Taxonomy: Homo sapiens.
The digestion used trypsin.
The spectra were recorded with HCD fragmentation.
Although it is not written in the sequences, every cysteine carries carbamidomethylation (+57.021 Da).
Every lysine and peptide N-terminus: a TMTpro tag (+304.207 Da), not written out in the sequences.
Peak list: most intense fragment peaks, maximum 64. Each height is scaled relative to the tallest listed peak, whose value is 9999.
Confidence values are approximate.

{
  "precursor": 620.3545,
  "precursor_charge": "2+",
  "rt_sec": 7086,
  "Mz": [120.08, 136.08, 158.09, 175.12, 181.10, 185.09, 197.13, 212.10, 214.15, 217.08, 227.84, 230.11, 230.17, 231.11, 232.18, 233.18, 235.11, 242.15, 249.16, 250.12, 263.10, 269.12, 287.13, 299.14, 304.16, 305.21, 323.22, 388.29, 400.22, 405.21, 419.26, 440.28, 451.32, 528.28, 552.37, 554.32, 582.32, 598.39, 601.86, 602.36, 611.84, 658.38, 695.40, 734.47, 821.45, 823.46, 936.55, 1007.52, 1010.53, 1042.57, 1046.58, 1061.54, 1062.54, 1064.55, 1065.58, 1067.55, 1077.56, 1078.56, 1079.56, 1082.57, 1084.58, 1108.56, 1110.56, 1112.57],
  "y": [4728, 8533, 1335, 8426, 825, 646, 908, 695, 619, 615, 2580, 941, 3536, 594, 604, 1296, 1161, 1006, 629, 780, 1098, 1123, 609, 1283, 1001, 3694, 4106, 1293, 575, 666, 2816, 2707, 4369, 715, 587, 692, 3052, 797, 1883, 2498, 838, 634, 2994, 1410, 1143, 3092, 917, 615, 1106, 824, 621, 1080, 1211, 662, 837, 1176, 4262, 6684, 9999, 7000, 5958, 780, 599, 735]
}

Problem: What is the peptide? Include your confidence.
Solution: NYIQIER
Assignment confidence: secure, 99%
Not ruled out: none

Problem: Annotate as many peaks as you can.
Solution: {"imm(Y)": 136.08, "y1-NH3": 158.09, "y1": 175.12, "y2-NH3": 287.13, "y2": 304.16, "cleaved tag": 305.21, "y3-NH3": 400.22, "YIQ internal": 405.21, "b1": 419.26, "y4-NH3": 528.28, "a2": 554.32, "b2": 582.32, "precursor-NH3++": 611.84, "y5": 658.38, "b3": 695.40, "y6": 821.45, "b4": 823.46, "b5": 936.55, "b6": 1065.58}

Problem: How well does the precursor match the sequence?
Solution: From the calculated m/z, 620.3545, an error of +0.1 ppm follows.

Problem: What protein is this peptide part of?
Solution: E3 ubiquitin-protein ligase TRIM22 (TRIM22, Q8IYM9), residues 174 to 180.